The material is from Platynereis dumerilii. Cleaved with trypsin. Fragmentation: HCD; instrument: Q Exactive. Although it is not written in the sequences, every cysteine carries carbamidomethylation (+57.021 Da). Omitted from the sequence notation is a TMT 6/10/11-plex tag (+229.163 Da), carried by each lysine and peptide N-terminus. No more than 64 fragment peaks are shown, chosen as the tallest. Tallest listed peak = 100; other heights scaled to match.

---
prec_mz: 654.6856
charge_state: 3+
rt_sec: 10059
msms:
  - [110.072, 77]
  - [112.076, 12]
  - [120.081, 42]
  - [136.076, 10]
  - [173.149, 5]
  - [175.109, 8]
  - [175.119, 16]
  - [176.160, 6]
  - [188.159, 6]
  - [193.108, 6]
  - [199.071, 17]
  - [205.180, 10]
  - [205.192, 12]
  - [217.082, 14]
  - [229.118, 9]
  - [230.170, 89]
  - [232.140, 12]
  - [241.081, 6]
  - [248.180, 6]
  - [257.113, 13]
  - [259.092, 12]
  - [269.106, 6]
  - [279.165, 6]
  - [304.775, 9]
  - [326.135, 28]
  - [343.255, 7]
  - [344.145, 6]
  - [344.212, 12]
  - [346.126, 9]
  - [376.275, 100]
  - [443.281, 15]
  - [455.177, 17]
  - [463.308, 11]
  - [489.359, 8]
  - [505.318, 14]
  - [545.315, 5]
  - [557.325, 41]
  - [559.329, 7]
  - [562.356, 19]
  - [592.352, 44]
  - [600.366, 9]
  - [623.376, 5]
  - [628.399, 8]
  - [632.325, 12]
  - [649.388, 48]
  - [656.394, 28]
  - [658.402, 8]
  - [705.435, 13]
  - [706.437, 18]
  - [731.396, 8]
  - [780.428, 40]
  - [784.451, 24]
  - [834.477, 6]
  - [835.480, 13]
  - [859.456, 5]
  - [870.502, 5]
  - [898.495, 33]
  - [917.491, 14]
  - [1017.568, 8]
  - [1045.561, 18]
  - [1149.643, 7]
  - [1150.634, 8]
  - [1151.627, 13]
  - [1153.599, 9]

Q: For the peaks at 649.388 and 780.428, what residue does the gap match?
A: A difference of 131.040 is observed; it matches methionine (M), residue mass 131.040.

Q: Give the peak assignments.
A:
* 376.275 = y1
* 562.356 = y2
* 649.388 = y3
* 780.428 = y4
* 917.491 = y5
* 344.212 = b1
* 443.281 = b2
* 557.325 = b3
* 656.394 = b4
* 784.451 = b5
* 898.495 = b6
* 1045.561 = b7
* 628.399 = a4
* 870.502 = a6
* 1017.568 = a7
* 269.106 = internal HM
* 110.072 = immonium H
* 120.081 = immonium F
* 230.170 = whole tag

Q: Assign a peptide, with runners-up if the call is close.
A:
  NVNVQNFHMSWK	secure, 99%

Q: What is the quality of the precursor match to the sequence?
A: By calculation the m/z is 654.6855, which means an error of +0.1 ppm.

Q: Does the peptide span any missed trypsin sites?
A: The peptide contains none.

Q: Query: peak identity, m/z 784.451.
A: Peak at m/z 784.451, assigned b5: the first 5 residues (NVNVQ), charge 1+.

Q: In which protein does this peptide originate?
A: Calponin-homology (CH) domain-containing protein (A4VB07), residues 146 to 157.